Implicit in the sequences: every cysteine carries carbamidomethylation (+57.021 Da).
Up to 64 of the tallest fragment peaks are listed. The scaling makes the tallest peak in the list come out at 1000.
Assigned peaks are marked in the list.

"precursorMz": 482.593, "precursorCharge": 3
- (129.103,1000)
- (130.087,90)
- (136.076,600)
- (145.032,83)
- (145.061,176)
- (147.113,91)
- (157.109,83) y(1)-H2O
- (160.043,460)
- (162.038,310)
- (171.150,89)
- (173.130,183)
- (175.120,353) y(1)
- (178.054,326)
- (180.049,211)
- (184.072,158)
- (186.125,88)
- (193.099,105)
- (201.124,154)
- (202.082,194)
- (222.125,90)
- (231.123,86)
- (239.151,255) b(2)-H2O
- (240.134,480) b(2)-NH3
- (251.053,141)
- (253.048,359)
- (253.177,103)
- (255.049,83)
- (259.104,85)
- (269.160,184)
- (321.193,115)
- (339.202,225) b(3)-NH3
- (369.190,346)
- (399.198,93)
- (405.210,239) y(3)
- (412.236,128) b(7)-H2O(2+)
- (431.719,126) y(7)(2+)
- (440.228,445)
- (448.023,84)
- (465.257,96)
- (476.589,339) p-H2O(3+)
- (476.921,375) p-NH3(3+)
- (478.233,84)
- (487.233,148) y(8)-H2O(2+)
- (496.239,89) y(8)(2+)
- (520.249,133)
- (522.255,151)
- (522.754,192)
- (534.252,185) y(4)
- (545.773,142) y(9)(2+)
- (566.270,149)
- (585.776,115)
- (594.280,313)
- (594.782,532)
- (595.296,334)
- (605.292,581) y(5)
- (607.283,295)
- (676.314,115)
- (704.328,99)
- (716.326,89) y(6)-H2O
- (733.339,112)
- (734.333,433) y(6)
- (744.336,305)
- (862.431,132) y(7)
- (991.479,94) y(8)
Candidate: QKVVEKEAETER
Assignment confidence: 99%
Modified residues: none
Bond coverage: 8 of 11
Observed mass: 1444.757 Da

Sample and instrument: The sample derives from Homo sapiens. The proteins were cleaved with trypsin. Recorded with HCD fragmentation (instrument: Q Exactive HF).